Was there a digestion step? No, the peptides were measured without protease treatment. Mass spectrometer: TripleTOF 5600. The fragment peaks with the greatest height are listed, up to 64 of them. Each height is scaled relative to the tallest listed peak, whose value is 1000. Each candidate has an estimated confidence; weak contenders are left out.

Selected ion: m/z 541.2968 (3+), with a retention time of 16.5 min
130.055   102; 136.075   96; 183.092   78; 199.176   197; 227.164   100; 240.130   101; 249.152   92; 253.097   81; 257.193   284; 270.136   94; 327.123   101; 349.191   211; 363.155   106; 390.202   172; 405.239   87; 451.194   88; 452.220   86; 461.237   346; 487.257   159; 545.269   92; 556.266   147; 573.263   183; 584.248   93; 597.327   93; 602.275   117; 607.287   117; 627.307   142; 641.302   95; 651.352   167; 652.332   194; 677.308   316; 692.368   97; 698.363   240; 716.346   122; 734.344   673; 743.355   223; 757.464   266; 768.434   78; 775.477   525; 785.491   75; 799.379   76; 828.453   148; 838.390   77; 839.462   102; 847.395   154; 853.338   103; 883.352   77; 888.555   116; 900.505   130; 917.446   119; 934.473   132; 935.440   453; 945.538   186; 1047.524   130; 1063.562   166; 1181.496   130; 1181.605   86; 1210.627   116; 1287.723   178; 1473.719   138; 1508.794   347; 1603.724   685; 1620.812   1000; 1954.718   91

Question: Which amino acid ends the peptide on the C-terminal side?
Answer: Asparagine, symbol N.

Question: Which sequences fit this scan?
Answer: LLGKYISIGSEAEKN, 99%

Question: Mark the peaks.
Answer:
390.20,y3 +EKN
461.24,y4 +A
677.31,y6 +SE
734.34,y7 +G
847.40,y8 +I
934.47,y9 +S
1047.52,y10 +I
1210.63,y11 +Y
698.36,y13++ +GK
1508.79,y14 +L
775.48,b7
888.56,b8 +I
573.26,y5-NH3
716.35,y7-H2O
917.45,y9-NH3
757.46,b7-H2O
199.18,a2
349.19,internal-GKY
136.08,Imm-Y

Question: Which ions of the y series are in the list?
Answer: y3, y4, y6, y7, y8, y9, y10, y11, y13 and y14.

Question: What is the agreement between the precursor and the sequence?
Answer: Expected m/z 541.2980; deviation -2.3 ppm.

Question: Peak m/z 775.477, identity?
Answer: Ion: b7. m/z: 775.477. Corresponds to the first 7 residues (LLGKYIS), charge 1+.

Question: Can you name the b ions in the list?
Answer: b7 and b8.